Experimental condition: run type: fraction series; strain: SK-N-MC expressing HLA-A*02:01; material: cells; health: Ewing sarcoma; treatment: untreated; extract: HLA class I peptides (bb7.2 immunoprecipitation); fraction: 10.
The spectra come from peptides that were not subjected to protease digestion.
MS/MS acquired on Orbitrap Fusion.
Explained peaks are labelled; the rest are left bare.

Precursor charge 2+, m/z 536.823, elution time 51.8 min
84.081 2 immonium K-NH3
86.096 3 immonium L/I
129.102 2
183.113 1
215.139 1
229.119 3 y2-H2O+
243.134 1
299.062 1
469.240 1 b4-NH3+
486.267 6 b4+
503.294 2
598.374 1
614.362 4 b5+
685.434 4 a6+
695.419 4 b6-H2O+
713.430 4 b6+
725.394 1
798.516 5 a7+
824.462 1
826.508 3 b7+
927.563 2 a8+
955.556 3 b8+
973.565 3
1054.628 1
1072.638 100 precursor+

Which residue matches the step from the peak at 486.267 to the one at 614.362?
Measured gap 128.095 versus residue mass 128.095: a match to lysine (K).

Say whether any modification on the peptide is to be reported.
No, none to report.

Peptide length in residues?
It contains 9 residues.

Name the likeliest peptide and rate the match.
RTLDKVLEV (prob. 0.95)

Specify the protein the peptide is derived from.
Pumilio homolog 3 (PUM3, Q15397), residues 289 to 297.

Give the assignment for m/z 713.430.
m/z 713.430 is labelled b6+, which refers to the first 6 residues (RTLDKV), charge 1+.